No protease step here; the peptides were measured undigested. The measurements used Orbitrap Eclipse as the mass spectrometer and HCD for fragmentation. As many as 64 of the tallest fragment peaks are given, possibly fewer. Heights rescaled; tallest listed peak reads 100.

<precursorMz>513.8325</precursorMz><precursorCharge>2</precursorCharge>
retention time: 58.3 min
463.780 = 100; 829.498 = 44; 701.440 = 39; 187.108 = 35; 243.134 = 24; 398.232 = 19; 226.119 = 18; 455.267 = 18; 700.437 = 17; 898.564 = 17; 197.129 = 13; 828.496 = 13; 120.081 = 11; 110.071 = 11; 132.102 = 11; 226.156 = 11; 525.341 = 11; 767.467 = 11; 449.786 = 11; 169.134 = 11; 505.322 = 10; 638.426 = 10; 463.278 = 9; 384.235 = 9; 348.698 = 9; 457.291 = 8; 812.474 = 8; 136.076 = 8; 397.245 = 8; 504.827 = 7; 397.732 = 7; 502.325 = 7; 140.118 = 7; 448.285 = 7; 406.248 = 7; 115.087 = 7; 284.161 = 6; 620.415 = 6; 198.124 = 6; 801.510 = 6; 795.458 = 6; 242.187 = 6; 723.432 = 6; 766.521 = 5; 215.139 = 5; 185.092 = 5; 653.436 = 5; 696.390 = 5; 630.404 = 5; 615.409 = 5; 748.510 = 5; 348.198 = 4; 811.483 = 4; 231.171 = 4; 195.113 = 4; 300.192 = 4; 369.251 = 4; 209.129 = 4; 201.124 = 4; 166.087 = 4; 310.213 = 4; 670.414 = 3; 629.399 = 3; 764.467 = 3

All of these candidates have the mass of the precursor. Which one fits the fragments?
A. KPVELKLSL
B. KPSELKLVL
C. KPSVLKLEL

Answer: C
Matched b and y fragment ions: 6 for A, 7 for B and 11 for C.

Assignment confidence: 99%
Marked peaks:
132.102	y1
209.129	b2-NH3
226.156	b2
243.134	y2-H2O
284.161	PSV internal
300.192	SVL internal
397.245	PSVL internal
448.285	b8++
449.786	y8++
502.325	y4
504.827	parent-H2O++
505.322	parent-NH3++
525.341	b5
615.409	y5
638.426	PSVLKL internal
653.436	b6
748.510	b7-H2O
766.521	b7
801.510	y7
898.564	y8